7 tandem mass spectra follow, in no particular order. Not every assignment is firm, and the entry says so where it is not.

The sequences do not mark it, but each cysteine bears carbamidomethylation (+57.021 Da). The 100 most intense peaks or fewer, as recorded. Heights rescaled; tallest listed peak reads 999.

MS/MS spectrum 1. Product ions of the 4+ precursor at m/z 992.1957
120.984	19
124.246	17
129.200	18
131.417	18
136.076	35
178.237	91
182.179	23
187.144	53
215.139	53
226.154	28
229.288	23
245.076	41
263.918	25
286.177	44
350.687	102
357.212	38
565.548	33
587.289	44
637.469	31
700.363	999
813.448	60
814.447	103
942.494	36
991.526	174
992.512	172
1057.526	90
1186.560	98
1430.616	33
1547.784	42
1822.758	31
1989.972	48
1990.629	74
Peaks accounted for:
700.36: y6
350.69: y6^2
813.45: y7
942.49: y8
1057.53: y9
1186.56: y10
1430.62: y12
215.14: b2
286.18: b3
357.21: b4
187.14: a2
226.15: int(PK)
245.08: int(ED)
Top candidate: TLAAMTSFVESDGEGAEPKPSVSEDDEEDELPARDEL, 90%
Chemical formula: C165H257N41O70S; Calculated monoisotopic mass: 3964.7532 Da; Matched intensity: 62%; Bond coverage: 9 of 36; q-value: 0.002

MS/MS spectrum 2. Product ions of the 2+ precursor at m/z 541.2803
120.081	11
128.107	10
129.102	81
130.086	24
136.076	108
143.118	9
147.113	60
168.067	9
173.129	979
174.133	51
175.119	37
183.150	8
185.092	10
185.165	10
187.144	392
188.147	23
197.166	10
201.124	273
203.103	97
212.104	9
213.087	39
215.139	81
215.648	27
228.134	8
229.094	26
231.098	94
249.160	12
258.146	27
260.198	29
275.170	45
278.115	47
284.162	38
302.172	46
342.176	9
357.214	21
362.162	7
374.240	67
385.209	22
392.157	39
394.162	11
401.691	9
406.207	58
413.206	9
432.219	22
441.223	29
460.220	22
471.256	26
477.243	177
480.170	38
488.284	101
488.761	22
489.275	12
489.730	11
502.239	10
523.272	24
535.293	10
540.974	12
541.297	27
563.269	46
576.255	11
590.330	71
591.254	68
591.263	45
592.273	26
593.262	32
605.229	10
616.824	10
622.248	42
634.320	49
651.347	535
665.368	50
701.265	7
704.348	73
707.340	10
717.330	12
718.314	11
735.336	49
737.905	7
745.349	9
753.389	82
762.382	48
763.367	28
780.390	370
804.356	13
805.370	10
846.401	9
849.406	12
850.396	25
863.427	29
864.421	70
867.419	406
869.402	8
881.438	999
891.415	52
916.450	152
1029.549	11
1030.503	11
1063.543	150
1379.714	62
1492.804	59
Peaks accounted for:
147.11: y1
260.20: y2
374.24: y3
488.28: y4
651.35: y5
780.39: y6
881.44: y7
441.22: y7^2
201.12: b2
302.17: b3
129.10: y1-18
130.09: y1-17
357.21: y3-17
471.26: y4-17
634.32: y5-17
762.38: y6-18
763.37: y6-17
863.43: y7-18
432.22: y7-18^2
488.76: y8-18^2
284.16: b3-18
413.21: b4-18
804.36: b7-18
173.13: a2
187.14: int(LT-28)
203.10: int(TE-28)
213.09: int(TE-18)
215.14: int(LT)
228.13: int(NL)
229.09: int(NN)
231.10: int(TE)
278.12: int(YN)
342.18: int(NNL)
392.16: int(YNN)
394.16: int(TEY)
136.08: imm. Y
174.13: a2 13C
188.15: int(LT-28) 13C
Top candidate: SLTEYNNLK, 99%
Chemical formula: C47H76N12O17; Calculated monoisotopic mass: 1080.5451 Da; Matched intensity: 67%; Bond coverage: 7 of 8; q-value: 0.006

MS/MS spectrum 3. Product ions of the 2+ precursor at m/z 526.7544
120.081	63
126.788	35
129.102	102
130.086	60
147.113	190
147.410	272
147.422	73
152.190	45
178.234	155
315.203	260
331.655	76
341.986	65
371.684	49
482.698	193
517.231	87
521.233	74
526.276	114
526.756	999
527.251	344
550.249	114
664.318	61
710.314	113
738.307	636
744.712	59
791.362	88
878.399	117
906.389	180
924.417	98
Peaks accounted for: none made
Top candidate: no peptide assigned

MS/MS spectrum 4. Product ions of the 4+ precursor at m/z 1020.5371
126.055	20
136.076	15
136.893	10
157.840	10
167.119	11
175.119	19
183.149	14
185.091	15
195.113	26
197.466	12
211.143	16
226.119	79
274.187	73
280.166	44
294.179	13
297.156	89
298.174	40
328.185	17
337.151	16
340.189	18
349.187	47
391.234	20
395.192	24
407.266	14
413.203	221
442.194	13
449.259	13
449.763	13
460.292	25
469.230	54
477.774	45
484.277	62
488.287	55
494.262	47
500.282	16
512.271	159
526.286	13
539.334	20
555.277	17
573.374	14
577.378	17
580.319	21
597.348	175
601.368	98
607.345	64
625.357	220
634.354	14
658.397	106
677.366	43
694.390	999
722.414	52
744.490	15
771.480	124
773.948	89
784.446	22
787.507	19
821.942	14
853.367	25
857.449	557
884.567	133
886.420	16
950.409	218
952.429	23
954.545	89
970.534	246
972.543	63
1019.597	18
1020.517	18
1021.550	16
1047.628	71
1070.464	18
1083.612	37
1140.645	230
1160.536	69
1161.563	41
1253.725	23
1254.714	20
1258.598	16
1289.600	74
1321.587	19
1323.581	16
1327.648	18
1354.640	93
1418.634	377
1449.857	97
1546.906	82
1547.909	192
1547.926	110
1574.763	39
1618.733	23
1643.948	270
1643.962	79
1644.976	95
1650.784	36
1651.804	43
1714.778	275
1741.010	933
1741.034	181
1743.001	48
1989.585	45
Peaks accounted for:
175.12: y1
274.19: y2
500.28: y4
694.39: y6
857.45: y7
970.53: y8
1083.61: y9
1140.65: y10
1253.73: y11
1449.86: y13
1546.91: y14
773.95: y14^2
1643.95: y15
1741.01: y16
185.09: b2
298.17: b3
413.20: b4
512.27: b5
625.36: b6
722.41: b7
1574.76: b15
580.32: y5-17
677.37: y6-17
280.17: b3-18
395.19: b4-18
494.26: b5-18
607.35: b6-18
484.28: a5
167.12: int(PP-28)
183.15: int(LP-28)
195.11: int(PP)
211.14: int(LP)
226.12: int(PQ)
294.18: int(PPV)
297.16: int(PQA)
328.19: int(IDV)
340.19: int(PLE)
349.19: int(PPPG)
391.23: int(PPPV)
407.27: int(VLPP)
469.23: int(PLEE)
488.29: int(PPPPV)
601.37: int(PPPPVI)
136.08: imm. Y
Top candidate: PSIDVLPPPGPPM[Oxidation]EMPLEEPQAPPPPVIGIIYPPPEVR, 55%; else PSIDVLPPPGPPMEM[Oxidation]PLEEPQAPPPPVIGIIYPPPEVR, 45%

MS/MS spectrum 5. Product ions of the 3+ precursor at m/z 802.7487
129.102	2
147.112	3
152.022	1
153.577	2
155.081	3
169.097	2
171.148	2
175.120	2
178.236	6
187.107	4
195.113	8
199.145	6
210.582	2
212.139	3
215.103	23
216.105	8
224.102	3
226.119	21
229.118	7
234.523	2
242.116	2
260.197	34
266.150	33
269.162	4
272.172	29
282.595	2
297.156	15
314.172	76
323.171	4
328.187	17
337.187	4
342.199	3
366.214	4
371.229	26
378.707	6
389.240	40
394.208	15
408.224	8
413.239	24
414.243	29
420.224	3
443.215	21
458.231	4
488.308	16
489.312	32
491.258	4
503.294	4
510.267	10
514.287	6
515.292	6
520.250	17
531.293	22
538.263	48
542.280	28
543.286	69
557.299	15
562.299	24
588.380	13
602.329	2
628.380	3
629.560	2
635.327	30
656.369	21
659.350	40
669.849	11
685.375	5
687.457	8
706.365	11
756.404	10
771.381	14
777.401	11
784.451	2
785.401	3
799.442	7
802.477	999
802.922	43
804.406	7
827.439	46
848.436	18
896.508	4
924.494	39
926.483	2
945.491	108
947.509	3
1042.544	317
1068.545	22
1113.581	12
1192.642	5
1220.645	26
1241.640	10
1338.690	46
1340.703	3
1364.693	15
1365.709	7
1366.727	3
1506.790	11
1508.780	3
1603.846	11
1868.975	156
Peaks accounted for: none made
Top candidate: unassigned

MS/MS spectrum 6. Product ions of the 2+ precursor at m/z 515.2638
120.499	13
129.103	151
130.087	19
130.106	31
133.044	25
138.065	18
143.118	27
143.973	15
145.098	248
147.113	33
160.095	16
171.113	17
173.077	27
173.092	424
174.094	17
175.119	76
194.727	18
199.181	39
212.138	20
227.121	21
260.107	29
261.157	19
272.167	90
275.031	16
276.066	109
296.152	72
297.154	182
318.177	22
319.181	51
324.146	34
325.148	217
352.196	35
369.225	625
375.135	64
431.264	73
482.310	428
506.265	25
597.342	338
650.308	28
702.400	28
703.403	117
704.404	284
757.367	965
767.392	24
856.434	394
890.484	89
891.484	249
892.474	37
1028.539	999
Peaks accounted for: none made
Top candidate: no peptide assigned

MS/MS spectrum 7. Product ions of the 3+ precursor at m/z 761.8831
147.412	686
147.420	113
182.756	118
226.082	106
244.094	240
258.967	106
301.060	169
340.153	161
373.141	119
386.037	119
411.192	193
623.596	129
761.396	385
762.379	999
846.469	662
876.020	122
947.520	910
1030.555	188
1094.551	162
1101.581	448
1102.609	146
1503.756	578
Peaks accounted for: none made
Top candidate: not identified

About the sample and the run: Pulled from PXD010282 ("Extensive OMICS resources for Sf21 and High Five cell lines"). Organisms in this study: Spodoptera frugiperda and Trichoplusia ni. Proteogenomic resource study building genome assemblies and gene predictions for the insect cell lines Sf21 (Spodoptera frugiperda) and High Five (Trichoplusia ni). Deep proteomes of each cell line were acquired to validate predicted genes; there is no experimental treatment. Protease for the digest: trypsin. Note that fragments of known charge are reported as if singly charged.